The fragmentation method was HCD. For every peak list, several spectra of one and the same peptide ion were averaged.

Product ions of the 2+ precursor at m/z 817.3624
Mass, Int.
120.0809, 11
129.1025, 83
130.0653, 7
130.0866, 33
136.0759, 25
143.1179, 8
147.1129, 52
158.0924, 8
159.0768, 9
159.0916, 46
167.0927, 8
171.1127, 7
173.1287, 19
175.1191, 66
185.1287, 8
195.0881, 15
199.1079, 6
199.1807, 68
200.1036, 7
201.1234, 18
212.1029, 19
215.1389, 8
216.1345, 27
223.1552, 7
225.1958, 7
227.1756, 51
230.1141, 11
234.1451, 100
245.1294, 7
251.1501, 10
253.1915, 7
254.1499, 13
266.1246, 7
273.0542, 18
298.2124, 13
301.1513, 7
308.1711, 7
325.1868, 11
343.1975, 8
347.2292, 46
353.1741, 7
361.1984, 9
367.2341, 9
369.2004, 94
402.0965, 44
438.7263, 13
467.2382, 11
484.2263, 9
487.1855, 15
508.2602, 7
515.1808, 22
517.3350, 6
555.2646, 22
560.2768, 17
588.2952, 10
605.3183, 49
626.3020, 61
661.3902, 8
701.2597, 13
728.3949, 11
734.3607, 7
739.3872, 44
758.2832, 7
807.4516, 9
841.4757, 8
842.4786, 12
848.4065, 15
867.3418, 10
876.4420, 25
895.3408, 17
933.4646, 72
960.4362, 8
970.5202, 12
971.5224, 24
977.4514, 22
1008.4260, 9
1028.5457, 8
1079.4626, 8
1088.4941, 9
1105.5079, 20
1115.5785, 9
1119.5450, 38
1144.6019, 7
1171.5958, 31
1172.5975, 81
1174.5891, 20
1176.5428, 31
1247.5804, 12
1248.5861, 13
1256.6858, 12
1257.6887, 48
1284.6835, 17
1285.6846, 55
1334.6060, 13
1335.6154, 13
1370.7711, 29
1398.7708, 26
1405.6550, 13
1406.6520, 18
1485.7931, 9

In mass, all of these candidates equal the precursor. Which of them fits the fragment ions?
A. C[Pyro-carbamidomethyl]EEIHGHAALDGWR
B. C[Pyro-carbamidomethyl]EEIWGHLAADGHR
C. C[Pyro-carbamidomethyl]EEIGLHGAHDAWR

Answer: B, C[Pyro-carbamidomethyl]EEIWGHLAADGHR.

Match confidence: high
Peak identities:
175.1191	y1
369.2004	y3
484.2263	y4
555.2646	y5
626.3020	y6
739.3872	y7
876.4420	y8
438.7263	y8^2
933.4646	y9
467.2382	y9^2
1119.5450	y10
560.2768	y10^2
273.0542	b2
402.0965	b3
515.1808	b4
701.2597	b5
758.2832	b6
895.3408	b7
1008.4260	b8
1079.4626	b9
158.0924	y1-NH3
487.1855	a4
867.3418	a7
308.1711	GHL internal
159.0916	immonium W